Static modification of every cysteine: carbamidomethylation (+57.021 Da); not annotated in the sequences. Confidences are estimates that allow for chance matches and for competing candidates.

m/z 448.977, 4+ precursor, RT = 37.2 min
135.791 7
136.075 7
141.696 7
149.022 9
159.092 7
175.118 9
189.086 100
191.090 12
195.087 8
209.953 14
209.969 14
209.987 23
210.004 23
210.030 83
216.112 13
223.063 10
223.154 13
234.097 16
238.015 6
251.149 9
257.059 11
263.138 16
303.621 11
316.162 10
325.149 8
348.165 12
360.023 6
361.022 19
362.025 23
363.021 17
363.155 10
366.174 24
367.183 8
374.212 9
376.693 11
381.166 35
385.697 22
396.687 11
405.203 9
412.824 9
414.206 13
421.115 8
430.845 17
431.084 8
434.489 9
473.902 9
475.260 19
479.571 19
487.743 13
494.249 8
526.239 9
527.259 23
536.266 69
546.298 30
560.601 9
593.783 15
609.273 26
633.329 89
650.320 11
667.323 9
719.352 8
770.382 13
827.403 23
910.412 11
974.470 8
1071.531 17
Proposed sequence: IGWHIDPFGHSATQAR
Confidence: secure, 99%
Mods: none
Calculated monoisotopic mass: 1791.8805 Da
Intensity explained: 45%
Protein: Lysosomal alpha-mannosidase (manA, P34098)
Protein positions: 168-183
Residues whose order the peaks leave open: G2-W3, Q14-A15
Fragment annotation: 159.092 = Imm-W; 175.118 = y1; 366.174 = HID internal; 374.212 = y3; 376.693 = y7-H2O++; 381.166 = GWH internal; 385.697 = y7++; 405.203 = y8-H2O++; 414.206 = y8++; 473.902 = b13+++; 475.260 = y4; 479.571 = y13+++; 487.743 = y9++; 494.249 = b4; 526.239 = PFGHS internal; 527.259 = y10-H2O++; 536.266 = y10++; 546.298 = y5; 560.601 = y15+++; 593.783 = y11++; 633.329 = y6; 650.320 = y12++; 770.382 = y7; 827.403 = y8; 974.470 = y9; 1071.531 = y10

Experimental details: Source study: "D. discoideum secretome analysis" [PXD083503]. The sample was obtained from Dictyostelium discoideum. Conditions of this sample: material: culture supernatant (secretome); treatment: starvation; time: 6 h; medium: phosphate buffer-sorbitol with 100 µM CaCl2. The proteins underwent trypsin digestion. Instrument | Q Exactive.